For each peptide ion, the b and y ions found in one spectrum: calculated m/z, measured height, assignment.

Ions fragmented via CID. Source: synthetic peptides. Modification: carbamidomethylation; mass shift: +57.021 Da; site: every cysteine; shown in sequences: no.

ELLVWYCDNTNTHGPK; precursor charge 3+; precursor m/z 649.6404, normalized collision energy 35
243.134:2 b2; 244.166:1 y2; 270.150:1 y5++; 301.187:1 y3; 327.172:1 y6++; 356.218:2 b3
377.696:1 y7++; 434.717:1 y8++; 438.246:5 y4; 455.286:2 b4; 492.231:1 y9++; 539.294:1 y5
572.246:9 y10++; 641.366:2 b5; 653.778:1 y11++; 746.817:100 y12++; 754.384:1 y7; 796.352:32 y13++
804.429:1 b6; 823.867:1 b13++; 852.894:21 y14++; 868.427:2 y8; 909.436:1 y15++; 964.460:1 b7
983.454:3 y9; 1079.487:1 b8; 1143.485:1 y10; 1193.530:1 b9; 1306.548:1 y11

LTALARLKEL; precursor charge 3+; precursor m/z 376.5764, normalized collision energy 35
132.102:1 y1; 215.139:12 b2; 261.145:1 y2; 286.176:1 b3; 313.703:1 b6++; 329.716:1 y5++
365.235:3 y6++; 370.245:1 b7++; 389.239:1 y3; 399.260:1 b4; 421.777:4 y7++; 434.292:1 b8++
457.295:100 y8++; 470.297:1 b5; 498.814:3 b9++; 502.324:1 y4; 507.819:36 y9++; 626.398:1 b6
658.425:1 y5; 729.462:1 y6; 842.546:1 y7

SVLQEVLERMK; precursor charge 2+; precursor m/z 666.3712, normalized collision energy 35
187.108:1 b2; 278.153:7 y2; 300.192:7 b3; 388.228:1 y6++; 428.250:3 b4; 434.254:35 y3
452.750:1 y7++; 516.779:16 y8++; 527.798:11 b9++; 557.293:11 b5; 563.297:31 y4; 573.321:100 y9++
593.318:1 b10++; 622.855:4 y10++; 656.361:16 b6; 676.381:43 y5; 769.445:4 b7; 775.449:47 y6
898.488:4 b8; 904.492:52 y7; 1032.551:25 y8; 1054.589:20 b9; 1145.635:13 y9; 1185.630:17 b10

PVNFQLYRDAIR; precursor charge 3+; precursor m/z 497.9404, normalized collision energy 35
175.119:1 y1; 197.128:4 b2; 237.637:1 y4++; 288.203:1 y2; 311.171:1 b3; 315.688:1 y5++
359.240:2 y3; 397.219:1 y6++; 453.761:1 y7++; 458.240:1 b4; 474.267:1 y4; 517.791:3 y8++
567.291:1 b9++; 586.298:1 b5; 591.325:6 y9++; 602.809:1 b10++; 630.368:1 y5; 648.346:100 y10++
659.351:1 b11++; 697.881:14 y11++; 793.432:1 y6; 862.446:1 b7; 906.516:1 y7; 1018.547:1 b8
1133.574:1 b9; 1204.611:1 b10

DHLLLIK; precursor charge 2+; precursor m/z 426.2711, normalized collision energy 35
147.113:15 y1; 253.093:74 b2; 260.197:10 y2; 296.676:1 b5++; 366.177:24 b3; 368.758:66 y6++
373.281:10 y3; 479.261:12 b4; 486.365:31 y4; 592.345:36 b5; 599.449:100 y5; 705.429:37 b6
736.508:1 y6